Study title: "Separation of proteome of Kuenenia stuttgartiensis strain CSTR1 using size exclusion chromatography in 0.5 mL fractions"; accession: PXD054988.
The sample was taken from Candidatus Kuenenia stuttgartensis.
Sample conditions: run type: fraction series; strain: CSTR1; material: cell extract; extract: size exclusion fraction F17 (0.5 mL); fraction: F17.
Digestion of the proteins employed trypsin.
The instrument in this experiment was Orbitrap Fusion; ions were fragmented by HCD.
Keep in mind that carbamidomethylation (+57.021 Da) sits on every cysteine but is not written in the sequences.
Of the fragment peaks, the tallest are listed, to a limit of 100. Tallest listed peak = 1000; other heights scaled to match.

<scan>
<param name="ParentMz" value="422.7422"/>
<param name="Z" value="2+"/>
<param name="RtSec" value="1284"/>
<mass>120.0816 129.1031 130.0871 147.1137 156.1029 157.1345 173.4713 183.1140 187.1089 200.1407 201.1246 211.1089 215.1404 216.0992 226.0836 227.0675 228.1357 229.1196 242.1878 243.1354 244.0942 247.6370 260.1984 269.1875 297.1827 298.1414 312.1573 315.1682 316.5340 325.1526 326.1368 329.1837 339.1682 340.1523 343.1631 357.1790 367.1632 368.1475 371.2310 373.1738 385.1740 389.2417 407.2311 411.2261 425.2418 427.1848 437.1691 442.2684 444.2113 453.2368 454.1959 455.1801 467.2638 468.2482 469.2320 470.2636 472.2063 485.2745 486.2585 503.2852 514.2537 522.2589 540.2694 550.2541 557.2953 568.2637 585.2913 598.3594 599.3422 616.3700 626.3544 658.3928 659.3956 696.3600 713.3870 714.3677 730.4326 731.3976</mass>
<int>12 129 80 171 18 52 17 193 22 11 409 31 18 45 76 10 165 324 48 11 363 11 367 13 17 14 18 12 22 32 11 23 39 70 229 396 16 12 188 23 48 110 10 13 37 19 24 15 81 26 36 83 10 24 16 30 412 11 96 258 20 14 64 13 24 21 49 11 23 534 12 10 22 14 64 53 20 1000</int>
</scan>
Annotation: 147.11 y1 +K; 260.20 y2 +L; 389.24 y3 +E; 503.29 y4 +N; 616.37 y5 +L; 731.40 y6 +D; 229.12 b2 +ID; 585.29 b5 +LNE; 129.10 y1-18; 130.09 y1-17; 242.19 y2-18; 371.23 y3-18; 485.27 y4-18; 486.26 y4-17; 598.36 y5-18; 599.34 y5-17; 713.39 y6-18; 714.37 y6-17; 211.11 b2-18; 568.26 b5-17; 201.12 a2; 557.30 a5; 200.14 internal LN-28; 215.14 internal EL-28; 216.10 internal NE-28; 226.08 internal NE-18; 228.14 internal LN; 243.14 internal EL; 244.09 internal NE; 339.17 internal LNE-18; 343.16 internal DLN; 357.18 internal LNE; 470.26 internal LNEL; 472.21 internal DLNE
Best candidate: IDLNELK
Certainty: 99%
Also possible: n/a
Formula: C37H65N9O13; Calculated monoisotopic mass: 843.4702 Da; Precursor mass error: -0.4 ppm; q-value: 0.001; From protein: Dissimilatory sulfite reductase (Desulfoviridin), alpha and beta subunits (asrC, Q1Q5M8); Organism: Kuenenia stuttgartiensis; Measured neutral mass: 843.470 Da